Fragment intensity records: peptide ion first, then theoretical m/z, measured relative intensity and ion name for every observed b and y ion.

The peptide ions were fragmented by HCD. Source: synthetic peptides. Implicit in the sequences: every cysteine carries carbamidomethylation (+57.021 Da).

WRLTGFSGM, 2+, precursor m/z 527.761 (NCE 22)
150.0583,100 y1;
207.0798,81 y2;
294.1118,56 y3;
343.1877,11 b2;
424.7243,7 b7^2;
453.2350,22 b8^2;
456.2718,7 b3;
498.2017,11 y5;
557.3195,22 b4;
599.2494,7 y6;
614.3409,11 b5;
712.3334,7 y7;
761.4093,89 b6;
848.4413,96 b7;
905.4628,93 b8

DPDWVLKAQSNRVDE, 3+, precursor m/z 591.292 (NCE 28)
148.0604,7 y1;
213.0870,33 b2;
263.0874,5 y2;
328.1139,58 b3;
424.1989,1 y7^2;
459.7174,2 y8^2;
463.2425,1 b8^2;
514.1932,18 b4;
518.2569,2 y4;
523.7649,34 y9^2;
527.2719,1 b9^2;
580.3069,79 y10^2;
613.2617,11 b5;
629.8411,100 y11^2;
632.2998,5 y5;
705.8599,1 b12^2;
719.3318,18 y6;
722.8808,62 y12^2;
726.3457,6 b6;
755.3940,3 b13^2;
780.3943,52 y13^2;
812.9075,2 b14^2;
828.9207,2 y14^2;
847.3904,9 y7;
918.4276,16 y8;
1046.5225,4 y9;
1159.6066,3 y10

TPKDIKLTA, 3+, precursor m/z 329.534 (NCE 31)
191.1026,100 y2;
199.1077,31 b2;
304.1867,10 y3;
327.2027,19 b3;
342.2080,31 b6^2;
394.7475,19 y7^2;
398.7500,64 b7^2;
432.2816,69 y4;
442.2296,83 b4;
443.2738,43 y8^2;
545.3657,17 y5;
555.3137,62 b5;
660.3926,31 y6;
683.4086,26 b6;
788.4876,31 y7;
796.4927,10 b7

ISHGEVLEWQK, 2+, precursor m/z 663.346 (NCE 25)
147.1128,7 y1;
201.1234,2 b2;
275.1714,5 y2;
338.1823,12 b3;
395.2037,3 b4;
461.2507,10 y3;
524.2463,5 b5;
526.2640,1 b9^2;
563.2880,100 y9^2;
590.2933,8 y4;
606.8040,37 y10^2;
623.3148,7 b6;
703.3774,6 y5;
736.3988,6 b7;
802.4457,6 y6;
865.4414,11 b8;
931.4883,5 y7;
988.5098,25 y8;
1051.5208,5 b9;
1125.5687,3 y9;
1179.5793,4 b10;
1212.6007,1 y10

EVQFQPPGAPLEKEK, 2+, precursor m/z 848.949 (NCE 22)
357.1768,22 b3;
504.2453,11 b4;
632.3038,33 b5;
1065.5939,100 y10

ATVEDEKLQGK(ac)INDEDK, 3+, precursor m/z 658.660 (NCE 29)
147.1128,7 y1;
173.0921,21 b2;
262.1397,5 y2;
272.1605,3 b3;
391.1823,5 y3;
401.2031,1 b4;
506.2093,4 y4;
544.7646,1 y9^2;
601.3066,7 y10^2;
620.2522,15 y5;
665.3541,10 y11^2;
729.8754,24 y12^2;
733.3363,14 y6;
787.3889,52 y13^2;
851.9102,100 y14^2;
886.4517,5 b8;
901.4443,67 y15^2;
903.4418,3 y7;
951.9682,3 y16^2;
960.4633,21 y8;
1088.5219,13 y9;
1201.6060,11 y10

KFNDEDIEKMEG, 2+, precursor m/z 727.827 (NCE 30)
205.0819,8 y2;
276.1707,16 b2;
336.1224,30 y3;
390.2136,10 b3;
464.2173,42 y4;
505.2405,20 b4;
560.2695,6 b9^2;
593.2599,20 y5;
625.7897,50 b10^2;
634.2831,12 b5;
690.3110,42 b11^2;
706.3440,12 y6;
749.3101,38 b6;
862.3941,46 b7;
950.4135,6 y8;
991.4367,100 b8;
1119.5317,38 b9;
1179.4834,12 y10;
1326.5519,10 y11

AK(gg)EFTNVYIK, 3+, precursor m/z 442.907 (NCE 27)
147.1128,41 y1;
212.1337,2 y3^2;
222.1161,2 b3^2;
260.1969,40 y2;
261.6679,5 y4^2;
295.6503,2 b4^2;
314.1823,20 b2;
318.6894,1 y5^2;
346.1741,6 b5^2;
369.2133,3 y6^2;
403.1956,2 b6^2;
423.2602,100 y3;
443.2249,49 b3;
452.7298,2 b7^2;
522.3286,52 y4;
534.2615,1 b8^2;
590.2933,31 b4;
628.3377,3 y9^2;
636.3715,73 y5;
691.3409,15 b5;
737.4192,35 y6;
805.3839,22 b6;
884.4876,6 y7;
904.4523,5 b7;
1013.5302,5 y8;
1067.5156,1 b8